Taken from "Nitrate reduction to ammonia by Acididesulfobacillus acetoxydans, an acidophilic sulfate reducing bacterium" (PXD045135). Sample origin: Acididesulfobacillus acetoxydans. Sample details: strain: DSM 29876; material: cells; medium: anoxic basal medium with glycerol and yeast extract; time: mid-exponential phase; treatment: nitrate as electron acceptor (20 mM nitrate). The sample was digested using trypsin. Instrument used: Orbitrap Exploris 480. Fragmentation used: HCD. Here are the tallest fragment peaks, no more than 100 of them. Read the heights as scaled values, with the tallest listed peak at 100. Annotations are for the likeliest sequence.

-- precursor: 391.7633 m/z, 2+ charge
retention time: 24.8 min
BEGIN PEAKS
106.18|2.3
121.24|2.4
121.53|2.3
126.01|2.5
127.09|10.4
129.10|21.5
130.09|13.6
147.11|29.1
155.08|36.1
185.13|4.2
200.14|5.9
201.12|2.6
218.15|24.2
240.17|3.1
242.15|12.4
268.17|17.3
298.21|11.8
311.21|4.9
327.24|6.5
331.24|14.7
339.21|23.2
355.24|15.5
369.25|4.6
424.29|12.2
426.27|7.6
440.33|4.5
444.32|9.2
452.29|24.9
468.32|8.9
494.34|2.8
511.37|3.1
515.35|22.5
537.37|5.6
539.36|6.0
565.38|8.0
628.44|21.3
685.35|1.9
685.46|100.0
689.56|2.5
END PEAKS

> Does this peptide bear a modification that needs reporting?
Modifications to report: none.

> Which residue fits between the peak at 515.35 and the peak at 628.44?
The two peaks differ by 113.09; this matches leucine or isoleucine (L/I), residue mass 113.08.

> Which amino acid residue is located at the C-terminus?
K = lysine.

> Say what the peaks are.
{"147.11": "y1 +K", "218.15": "y2 +A", "331.24": "y3 +L", "444.32": "y4 +L", "515.35": "y5 +A", "628.44": "y6 +L", "685.46": "y7 +G", "155.08": "b2 +PG", "268.17": "b3 +L", "339.21": "b4 +A", "452.29": "b5 +L", "565.38": "b6 +L", "129.10": "y1-H2O", "130.09": "y1-NH3", "200.14": "y2-H2O", "201.12": "y2-NH3", "127.09": "a2", "240.17": "a3", "311.21": "a4", "424.29": "a5", "185.13": "int LA", "242.15": "int GLA", "298.21": "int LAL", "355.24": "int GLAL", "369.25": "int ALLA"}

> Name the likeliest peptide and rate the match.
#1 PGLALLAK: very strong, 99%

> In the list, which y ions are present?
y1, y2, y3, y4, y5, y6 and y7.

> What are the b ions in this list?
b2, b3, b4, b5 and b6.

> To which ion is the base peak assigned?
The identity of the m/z 685.46 peak is y7: the last 7 residues (GLALLAK), charge 1+.